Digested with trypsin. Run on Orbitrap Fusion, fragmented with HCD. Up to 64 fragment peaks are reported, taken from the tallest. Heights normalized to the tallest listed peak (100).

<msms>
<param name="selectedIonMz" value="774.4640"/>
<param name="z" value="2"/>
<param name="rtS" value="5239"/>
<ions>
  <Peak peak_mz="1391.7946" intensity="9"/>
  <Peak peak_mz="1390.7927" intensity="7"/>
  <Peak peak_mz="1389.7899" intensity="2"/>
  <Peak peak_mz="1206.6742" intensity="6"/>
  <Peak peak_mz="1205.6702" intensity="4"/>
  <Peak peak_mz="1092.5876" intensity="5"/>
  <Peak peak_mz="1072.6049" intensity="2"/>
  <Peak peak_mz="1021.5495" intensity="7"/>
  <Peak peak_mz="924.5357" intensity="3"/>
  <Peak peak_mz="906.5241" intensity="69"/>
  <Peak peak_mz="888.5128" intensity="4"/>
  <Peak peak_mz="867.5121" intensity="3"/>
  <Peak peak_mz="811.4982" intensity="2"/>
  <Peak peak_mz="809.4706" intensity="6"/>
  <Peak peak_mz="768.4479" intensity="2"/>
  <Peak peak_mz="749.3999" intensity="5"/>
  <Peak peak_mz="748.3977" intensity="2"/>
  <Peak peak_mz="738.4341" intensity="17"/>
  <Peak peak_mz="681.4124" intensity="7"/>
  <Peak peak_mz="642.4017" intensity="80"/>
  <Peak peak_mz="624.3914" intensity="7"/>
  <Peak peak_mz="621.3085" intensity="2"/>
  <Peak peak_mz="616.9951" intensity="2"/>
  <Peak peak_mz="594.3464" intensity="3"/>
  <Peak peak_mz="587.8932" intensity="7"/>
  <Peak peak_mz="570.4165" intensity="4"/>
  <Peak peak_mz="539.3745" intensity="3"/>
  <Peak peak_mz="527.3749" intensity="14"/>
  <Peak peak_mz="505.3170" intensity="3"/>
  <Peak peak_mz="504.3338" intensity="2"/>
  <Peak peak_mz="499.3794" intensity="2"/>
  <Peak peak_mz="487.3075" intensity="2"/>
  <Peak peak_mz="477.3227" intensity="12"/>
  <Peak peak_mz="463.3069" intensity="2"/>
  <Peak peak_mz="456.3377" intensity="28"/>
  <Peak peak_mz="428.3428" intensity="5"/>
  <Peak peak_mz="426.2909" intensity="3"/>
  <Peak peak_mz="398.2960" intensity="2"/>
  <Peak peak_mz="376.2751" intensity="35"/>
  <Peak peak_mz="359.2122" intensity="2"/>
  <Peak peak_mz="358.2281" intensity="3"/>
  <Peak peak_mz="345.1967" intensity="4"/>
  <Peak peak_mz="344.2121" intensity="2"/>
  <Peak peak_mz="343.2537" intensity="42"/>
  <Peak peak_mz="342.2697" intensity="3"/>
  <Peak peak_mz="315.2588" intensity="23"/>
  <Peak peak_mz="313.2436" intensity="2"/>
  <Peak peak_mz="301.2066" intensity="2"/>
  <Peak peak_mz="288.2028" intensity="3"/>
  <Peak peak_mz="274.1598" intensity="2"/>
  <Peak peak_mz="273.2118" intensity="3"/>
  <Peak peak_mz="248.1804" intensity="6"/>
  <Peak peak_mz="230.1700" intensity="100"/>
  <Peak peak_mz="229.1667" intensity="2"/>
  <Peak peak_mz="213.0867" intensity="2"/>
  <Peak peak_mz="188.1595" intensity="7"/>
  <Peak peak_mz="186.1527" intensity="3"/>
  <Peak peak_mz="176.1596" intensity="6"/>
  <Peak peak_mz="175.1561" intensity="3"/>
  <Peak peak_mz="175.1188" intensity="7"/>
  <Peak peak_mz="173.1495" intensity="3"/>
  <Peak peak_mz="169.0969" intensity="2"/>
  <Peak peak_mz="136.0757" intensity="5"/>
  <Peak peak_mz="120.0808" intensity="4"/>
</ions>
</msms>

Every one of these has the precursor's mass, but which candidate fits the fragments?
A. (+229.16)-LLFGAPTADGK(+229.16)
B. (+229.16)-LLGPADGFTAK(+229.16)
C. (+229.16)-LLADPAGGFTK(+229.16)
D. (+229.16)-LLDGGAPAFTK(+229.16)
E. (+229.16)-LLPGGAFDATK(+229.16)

C, i.e. (+229.16)-LLADPAGGFTK(+229.16). The b and y ion matches total 6 for A, 5 for B, 16 for C, 8 for D and 6 for E.

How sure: 99%
Annotation: y1 at 376.2751, y2 at 477.3227, y3 at 624.3914, y4 at 681.4124, y5 at 738.4341, y6 at 809.4706, y7 at 906.5241, y8 at 1021.5495, y9 at 1092.5876, y10 at 1205.6702, b1 at 343.2537, b2 at 456.3377, b3 at 527.3749, b4 at 642.4017, b7 at 867.5121, b8 at 924.5357, y7-H2O at 888.5128, a1 at 315.2588, a2 at 428.3428, a3 at 499.3794, int. PA at 169.0969, int. DP at 213.0867, imm F at 120.0808, tag ion at 230.1700, y10 13C at 1206.6742